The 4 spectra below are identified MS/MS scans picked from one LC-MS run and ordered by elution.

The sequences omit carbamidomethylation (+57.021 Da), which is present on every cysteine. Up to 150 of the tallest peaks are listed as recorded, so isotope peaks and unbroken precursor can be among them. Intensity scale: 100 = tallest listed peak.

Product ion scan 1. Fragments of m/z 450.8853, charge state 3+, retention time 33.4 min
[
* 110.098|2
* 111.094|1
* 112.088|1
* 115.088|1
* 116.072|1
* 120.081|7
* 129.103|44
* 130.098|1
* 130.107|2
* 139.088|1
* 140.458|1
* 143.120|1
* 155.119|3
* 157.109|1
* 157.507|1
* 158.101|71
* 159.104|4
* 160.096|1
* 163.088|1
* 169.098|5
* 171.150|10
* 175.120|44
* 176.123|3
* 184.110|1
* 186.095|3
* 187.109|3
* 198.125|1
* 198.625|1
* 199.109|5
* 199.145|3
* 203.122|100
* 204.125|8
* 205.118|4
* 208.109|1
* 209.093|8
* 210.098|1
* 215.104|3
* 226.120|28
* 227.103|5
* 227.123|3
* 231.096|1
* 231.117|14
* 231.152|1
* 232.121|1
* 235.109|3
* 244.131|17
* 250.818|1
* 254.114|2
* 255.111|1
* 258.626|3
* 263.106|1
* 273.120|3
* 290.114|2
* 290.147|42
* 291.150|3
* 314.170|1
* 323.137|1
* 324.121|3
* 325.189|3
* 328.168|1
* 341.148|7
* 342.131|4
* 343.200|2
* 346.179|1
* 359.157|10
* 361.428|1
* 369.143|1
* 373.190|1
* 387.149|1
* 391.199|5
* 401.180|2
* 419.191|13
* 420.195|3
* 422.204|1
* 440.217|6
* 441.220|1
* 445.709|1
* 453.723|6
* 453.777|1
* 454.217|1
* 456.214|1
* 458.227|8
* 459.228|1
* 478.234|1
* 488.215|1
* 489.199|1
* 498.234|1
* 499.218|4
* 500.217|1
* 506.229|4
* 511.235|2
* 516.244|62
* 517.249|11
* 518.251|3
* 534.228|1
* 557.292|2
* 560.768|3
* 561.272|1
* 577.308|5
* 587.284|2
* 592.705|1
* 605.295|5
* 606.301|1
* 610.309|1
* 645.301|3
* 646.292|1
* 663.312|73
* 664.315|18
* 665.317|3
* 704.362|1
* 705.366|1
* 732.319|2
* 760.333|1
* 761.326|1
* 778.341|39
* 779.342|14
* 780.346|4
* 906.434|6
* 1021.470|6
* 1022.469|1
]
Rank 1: MVVDKDFPEDR [0.99]
Mass error: +4.1 ppm; Observed mass: 1349.634 Da; Stretches of unproven order: none
Peak assignments:
m/z 112.09: immonium R-NH3
m/z 120.08: immonium F
m/z 157.11: y(1)-H2O
m/z 171.15: int(VV-CO)
m/z 175.12: y(1)
m/z 176.12: y(1) 13C
m/z 187.11: int(VD-CO)
m/z 199.11: int(PE-CO)
m/z 199.15: int(VV)
m/z 203.12: a(2)
m/z 204.13: a(2) 13C
m/z 209.09: int(PE-H2O)
m/z 210.10: int(PE-H2O) 13C
m/z 215.10: int(VD)
m/z 227.10: int(PE)
m/z 231.12: b(2)
m/z 232.12: b(2) 13C
m/z 235.11: int(DF-CO)
m/z 244.13: int(DK)
m/z 258.63: y(4)(2+)
m/z 263.11: int(DF)
m/z 273.12: y(2)-NH3
m/z 290.15: y(2)
m/z 291.15: y(2) 13C
m/z 314.17: int(VVD)
m/z 324.12: int(PED-H2O)
m/z 342.13: int(PED)
m/z 343.20: int(VDK)
m/z 359.16: int(DKD)
m/z 391.20: int(KDF)
m/z 401.18: y(3)-H2O
m/z 419.19: y(3)
m/z 420.20: y(3) 13C
m/z 453.72: y(7)(2+)
m/z 458.23: int(VDKD)
m/z 459.23: int(VDKD) 13C
m/z 489.20: int(DFPE)
m/z 498.23: y(4)-H2O
m/z 499.22: y(4)-NH3
m/z 500.22: y(4)-NH3 13C
m/z 506.23: int(DKDF)
m/z 511.24: y(8)(2+)
m/z 516.24: y(4)
m/z 517.25: y(4) 13C
m/z 518.25: y(4) 13C2
m/z 560.77: y(9)(2+)
m/z 561.27: y(9)(2+) 13C
m/z 610.31: y(10)(2+)
m/z 645.30: y(5)-H2O
m/z 646.29: y(5)-NH3
m/z 663.31: y(5)
m/z 664.32: y(5) 13C
m/z 665.32: y(5) 13C2
m/z 760.33: y(6)-H2O
m/z 778.34: y(6)
m/z 779.34: y(6) 13C
m/z 780.35: y(6) 13C2
m/z 906.43: y(7)
m/z 1021.47: y(8)
m/z 1022.47: y(8) 13C

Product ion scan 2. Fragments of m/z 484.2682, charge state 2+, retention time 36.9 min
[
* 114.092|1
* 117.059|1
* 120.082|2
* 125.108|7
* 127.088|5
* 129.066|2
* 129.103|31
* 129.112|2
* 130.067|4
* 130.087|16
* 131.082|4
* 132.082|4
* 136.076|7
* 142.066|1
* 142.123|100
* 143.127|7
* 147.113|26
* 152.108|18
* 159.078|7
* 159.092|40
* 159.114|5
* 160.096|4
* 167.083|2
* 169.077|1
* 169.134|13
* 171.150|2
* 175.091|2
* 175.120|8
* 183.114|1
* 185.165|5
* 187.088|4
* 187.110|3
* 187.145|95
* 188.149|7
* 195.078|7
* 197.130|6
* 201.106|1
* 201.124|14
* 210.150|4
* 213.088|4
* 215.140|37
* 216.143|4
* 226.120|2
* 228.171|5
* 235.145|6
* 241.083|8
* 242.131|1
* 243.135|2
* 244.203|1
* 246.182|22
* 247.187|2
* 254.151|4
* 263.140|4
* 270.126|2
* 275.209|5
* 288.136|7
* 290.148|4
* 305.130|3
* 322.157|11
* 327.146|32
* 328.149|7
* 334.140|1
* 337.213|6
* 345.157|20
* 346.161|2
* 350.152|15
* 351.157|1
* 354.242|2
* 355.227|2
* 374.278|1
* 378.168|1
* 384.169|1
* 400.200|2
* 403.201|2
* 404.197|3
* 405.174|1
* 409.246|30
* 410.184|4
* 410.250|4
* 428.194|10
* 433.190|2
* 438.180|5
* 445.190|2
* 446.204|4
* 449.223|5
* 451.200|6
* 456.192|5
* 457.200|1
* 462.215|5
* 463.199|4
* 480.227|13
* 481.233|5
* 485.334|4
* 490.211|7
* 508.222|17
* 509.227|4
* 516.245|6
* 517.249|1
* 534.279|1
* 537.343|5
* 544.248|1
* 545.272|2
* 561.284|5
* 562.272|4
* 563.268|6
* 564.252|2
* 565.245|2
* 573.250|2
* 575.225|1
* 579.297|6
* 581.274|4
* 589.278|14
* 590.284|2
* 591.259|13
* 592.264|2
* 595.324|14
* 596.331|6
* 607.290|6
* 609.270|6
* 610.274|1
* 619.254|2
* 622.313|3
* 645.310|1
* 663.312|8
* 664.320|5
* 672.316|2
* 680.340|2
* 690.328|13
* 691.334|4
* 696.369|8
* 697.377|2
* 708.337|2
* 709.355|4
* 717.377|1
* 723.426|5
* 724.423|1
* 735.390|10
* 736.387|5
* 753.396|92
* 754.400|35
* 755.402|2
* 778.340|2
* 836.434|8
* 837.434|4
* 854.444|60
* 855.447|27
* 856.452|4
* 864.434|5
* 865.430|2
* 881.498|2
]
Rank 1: ITGTWYVK [0.99]
Mass error: +4.5 ppm; Observed mass: 966.522 Da; Stretches of unproven order: none
Peak assignments:
m/z 129.10: y(1)-H2O
m/z 130.09: y(1)-NH3
m/z 131.08: int(TG-CO)
m/z 136.08: immonium Y
m/z 147.11: y(1)
m/z 159.08: int(TG)
m/z 159.09: immonium W
m/z 160.10: immonium W 13C
m/z 187.15: a(2)
m/z 188.15: a(2) 13C
m/z 197.13: b(2)-H2O
m/z 215.14: b(2)
m/z 216.14: b(2) 13C
m/z 228.17: y(2)-H2O
m/z 235.15: int(YV-CO)
m/z 246.18: y(2)
m/z 247.19: y(2) 13C
m/z 254.15: b(3)-H2O
m/z 263.14: int(YV)
m/z 270.13: int(TW-H2O)
m/z 288.14: int(TW)
m/z 322.16: int(WY-CO)
m/z 327.15: int(GTW-H2O)
m/z 328.15: int(GTW-H2O) 13C
m/z 345.16: int(GTW)
m/z 346.16: int(GTW) 13C
m/z 350.15: int(WY)
m/z 351.16: int(WY) 13C
m/z 409.25: y(3)
m/z 410.25: y(3) 13C
m/z 433.19: int(TWY-H2O)
m/z 446.20: int(TGTW)
m/z 449.22: int(WYV)
m/z 451.20: int(TWY)
m/z 508.22: int(GTWY)
m/z 509.23: int(GTWY) 13C
m/z 595.32: y(4)
m/z 596.33: y(4) 13C
m/z 696.37: y(5)
m/z 697.38: y(5) 13C
m/z 735.39: y(6)-H2O
m/z 736.39: y(6)-H2O 13C
m/z 753.40: y(6)
m/z 754.40: y(6) 13C
m/z 755.40: y(6) 13C2
m/z 836.43: y(7)-H2O
m/z 837.43: y(7)-H2O 13C
m/z 854.44: y(7)
m/z 855.45: y(7) 13C
m/z 856.45: y(7) 13C2

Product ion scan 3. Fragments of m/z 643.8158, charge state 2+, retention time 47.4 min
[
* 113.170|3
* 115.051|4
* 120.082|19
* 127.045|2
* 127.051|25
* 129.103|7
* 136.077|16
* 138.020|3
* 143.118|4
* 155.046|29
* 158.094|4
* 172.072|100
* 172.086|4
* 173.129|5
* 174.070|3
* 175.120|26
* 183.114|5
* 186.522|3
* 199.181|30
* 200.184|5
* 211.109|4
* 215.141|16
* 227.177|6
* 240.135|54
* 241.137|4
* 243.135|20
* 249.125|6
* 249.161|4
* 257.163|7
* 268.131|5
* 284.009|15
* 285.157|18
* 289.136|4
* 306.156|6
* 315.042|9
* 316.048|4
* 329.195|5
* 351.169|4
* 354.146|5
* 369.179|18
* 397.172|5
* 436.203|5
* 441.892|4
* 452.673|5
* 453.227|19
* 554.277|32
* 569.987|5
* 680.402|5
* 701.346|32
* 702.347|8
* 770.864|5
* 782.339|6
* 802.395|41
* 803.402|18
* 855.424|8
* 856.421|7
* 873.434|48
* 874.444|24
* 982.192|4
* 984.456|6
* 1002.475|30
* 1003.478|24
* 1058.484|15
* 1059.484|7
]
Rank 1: GNLEATFTFMR [0.99]
Mass error: +3.5 ppm; Observed mass: 1285.617 Da; Stretches of unproven order: G1-N2, F9-M10
Peak assignments:
m/z 120.08: immonium F
m/z 155.05: b(2)-NH3
m/z 158.09: y(1)-NH3
m/z 172.07: b(2)
m/z 175.12: y(1)
m/z 215.14: int(LE-CO)
m/z 243.14: int(LE)
m/z 249.13: int(TF)
m/z 257.16: a(3)
m/z 268.13: b(3)-NH3
m/z 285.16: b(3)
m/z 289.14: y(2)-NH3
m/z 397.17: b(4)-NH3
m/z 436.20: y(3)-NH3
m/z 453.23: y(3)
m/z 554.28: y(4)
m/z 701.35: y(5)
m/z 702.35: y(5) 13C
m/z 802.40: y(6)
m/z 803.40: y(6) 13C
m/z 855.42: y(7)-H2O
m/z 856.42: y(7)-H2O 13C
m/z 873.43: y(7)
m/z 874.44: y(7) 13C
m/z 984.46: y(8)-H2O
m/z 1002.48: y(8)
m/z 1003.48: y(8) 13C

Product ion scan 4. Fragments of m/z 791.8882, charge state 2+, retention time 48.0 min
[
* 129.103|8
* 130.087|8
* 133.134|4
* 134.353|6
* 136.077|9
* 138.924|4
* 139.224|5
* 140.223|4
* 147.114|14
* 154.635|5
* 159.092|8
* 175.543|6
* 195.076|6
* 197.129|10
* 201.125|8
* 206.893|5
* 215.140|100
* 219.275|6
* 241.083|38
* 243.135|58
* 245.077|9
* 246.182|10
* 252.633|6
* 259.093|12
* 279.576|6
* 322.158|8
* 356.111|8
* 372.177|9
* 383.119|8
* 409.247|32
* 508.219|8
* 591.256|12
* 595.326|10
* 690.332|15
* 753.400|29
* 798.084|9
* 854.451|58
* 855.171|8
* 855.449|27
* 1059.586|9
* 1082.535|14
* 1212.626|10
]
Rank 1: LEEEDITGTWYVK [0.99]
Mass error: +3.5 ppm; Observed mass: 1581.762 Da; Stretches of unproven order: L1-E2, E4-I6, G8-T9
Peak assignments:
m/z 129.10: y(1)-H2O
m/z 130.09: y(1)-NH3
m/z 136.08: immonium Y
m/z 147.11: y(1)
m/z 159.09: immonium W
m/z 215.14: a(2)
m/z 241.08: int(EE-H2O)
m/z 243.14: b(2)
m/z 245.08: int(ED)
m/z 246.18: y(2)
m/z 259.09: int(EE)
m/z 372.18: b(3)
m/z 409.25: y(3)
m/z 508.22: int(GTWY)
m/z 595.33: y(4)
m/z 753.40: y(6)
m/z 854.45: y(7)
m/z 855.45: y(7) 13C

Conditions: Sample from Homo sapiens. MS/MS fragmentation: HCD.